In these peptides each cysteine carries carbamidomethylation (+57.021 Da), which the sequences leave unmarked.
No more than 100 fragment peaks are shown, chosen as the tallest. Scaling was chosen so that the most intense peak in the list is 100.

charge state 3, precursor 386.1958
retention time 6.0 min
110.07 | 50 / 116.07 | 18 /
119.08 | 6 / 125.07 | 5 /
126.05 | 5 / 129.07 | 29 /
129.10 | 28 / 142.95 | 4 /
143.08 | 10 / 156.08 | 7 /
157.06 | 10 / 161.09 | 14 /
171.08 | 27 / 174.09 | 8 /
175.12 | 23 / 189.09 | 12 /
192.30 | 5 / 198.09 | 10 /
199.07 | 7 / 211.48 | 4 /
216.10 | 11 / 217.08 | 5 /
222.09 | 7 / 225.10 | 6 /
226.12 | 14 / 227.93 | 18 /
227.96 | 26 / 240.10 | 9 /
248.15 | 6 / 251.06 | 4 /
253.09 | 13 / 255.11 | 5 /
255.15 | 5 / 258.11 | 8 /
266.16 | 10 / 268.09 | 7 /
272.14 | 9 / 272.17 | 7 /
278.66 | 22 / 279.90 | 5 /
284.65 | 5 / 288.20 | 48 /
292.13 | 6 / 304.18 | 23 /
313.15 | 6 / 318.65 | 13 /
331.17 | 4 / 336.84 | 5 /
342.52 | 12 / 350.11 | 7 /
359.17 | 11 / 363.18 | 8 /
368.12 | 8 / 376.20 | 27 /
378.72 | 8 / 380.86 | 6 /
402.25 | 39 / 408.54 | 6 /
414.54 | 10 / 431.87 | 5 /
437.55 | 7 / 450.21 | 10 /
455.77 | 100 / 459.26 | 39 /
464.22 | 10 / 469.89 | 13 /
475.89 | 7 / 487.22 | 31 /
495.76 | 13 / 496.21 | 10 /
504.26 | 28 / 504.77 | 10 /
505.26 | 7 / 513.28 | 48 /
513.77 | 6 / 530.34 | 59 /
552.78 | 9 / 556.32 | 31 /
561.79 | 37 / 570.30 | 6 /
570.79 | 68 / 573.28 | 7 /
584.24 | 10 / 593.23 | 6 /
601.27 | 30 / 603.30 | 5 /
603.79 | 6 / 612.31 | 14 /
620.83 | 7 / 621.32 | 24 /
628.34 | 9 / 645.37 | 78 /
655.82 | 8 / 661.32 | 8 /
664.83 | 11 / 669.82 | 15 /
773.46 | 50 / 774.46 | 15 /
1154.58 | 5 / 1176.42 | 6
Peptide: DRSQNPPQSK 90%
Molecular formula: C46H77N17O18
Bonds covered: 5 of 9
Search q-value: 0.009
Neutral mass: 1155.566 Da
Fragment assignments: 459.26 y4 | 556.32 y5 | 278.66 y5++ | 272.14 b2 | 359.17 b3 | 487.22 b4 | 601.27 b5 | 129.10 y1-H2O | 255.11 b2-NH3 | 584.24 b5-NH3 | 292.13 b5-H2O++ | 331.17 a3 | 573.28 a5

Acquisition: The study's record names Mus musculus and Heterocephalus glaber. The study asks how naked mole-rat hearts handle glycogen under anoxia and whether amylase protein is present in naked mole-rat and mouse organs. Heart, liver and brain homogenates from both species were separated by SDS-PAGE, and bands in the expected amylase size ranges were excised and analysed by proteomics to verify amylase. Sample conditions: extract: in-gel tryptic digest. Cleavage enzyme: trypsin. For these measurements the instrument was Orbitrap Exploris 480 and fragmentation was done by HCD.